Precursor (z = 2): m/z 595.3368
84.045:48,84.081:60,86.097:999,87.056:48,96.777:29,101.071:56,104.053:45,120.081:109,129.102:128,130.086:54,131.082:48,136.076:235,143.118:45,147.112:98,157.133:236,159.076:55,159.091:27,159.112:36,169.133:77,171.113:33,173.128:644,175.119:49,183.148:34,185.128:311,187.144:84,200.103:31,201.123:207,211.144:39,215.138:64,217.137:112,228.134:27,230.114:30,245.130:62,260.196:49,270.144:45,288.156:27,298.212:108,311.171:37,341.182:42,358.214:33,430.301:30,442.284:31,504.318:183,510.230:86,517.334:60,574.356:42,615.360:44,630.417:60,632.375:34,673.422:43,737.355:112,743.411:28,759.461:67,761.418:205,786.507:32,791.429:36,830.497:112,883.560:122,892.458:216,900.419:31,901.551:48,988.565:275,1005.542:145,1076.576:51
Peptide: LALMEQPFIK
Confidence: near certain, 99%
Modifications: none
Chemical formula: C56H92N12O14S
Precursor mass error: +1.2 ppm
Explained intensity: 51%
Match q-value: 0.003
Observed mass: 1188.659 Da
Cleavage: one end was not made by the enzyme
Stretches of unproven order: P7-F8
Fragment assignments:
| m/z | ion |
|---|---|
| 147.112 | y1 +K |
| 260.196 | y2 +I |
| 504.318 | y4 +PF |
| 632.375 | y5 +Q |
| 761.418 | y6 +E |
| 892.458 | y7 +M |
| 1005.542 | y8 +L |
| 1076.576 | y9 +A |
| 185.128 | b2 +LA |
| 298.212 | b3 +L |
| 129.102 | y1-18 |
| 130.086 | y1-17 |
| 743.411 | y6-18 |
| 157.133 | a2 |
| 217.137 | internal LM-28 |
| 245.130 | internal LM |
| 358.214 | internal PFI |
| 84.045 | immonium E-18 |
| 84.081 | immonium K-17 |
| 86.097 | immonium L/I |
| 101.071 | immonium Q |
| 104.053 | immonium M |
| 120.081 | immonium F |

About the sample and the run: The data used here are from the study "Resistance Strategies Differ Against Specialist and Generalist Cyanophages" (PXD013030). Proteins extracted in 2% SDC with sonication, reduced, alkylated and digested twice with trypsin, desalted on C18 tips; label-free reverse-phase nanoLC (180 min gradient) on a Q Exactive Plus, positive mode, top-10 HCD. Conditions of this sample: organism: Synechococcus; treatment: cyanophage infection. Digestion: trypsin. The data were collected using HCD fragmentation.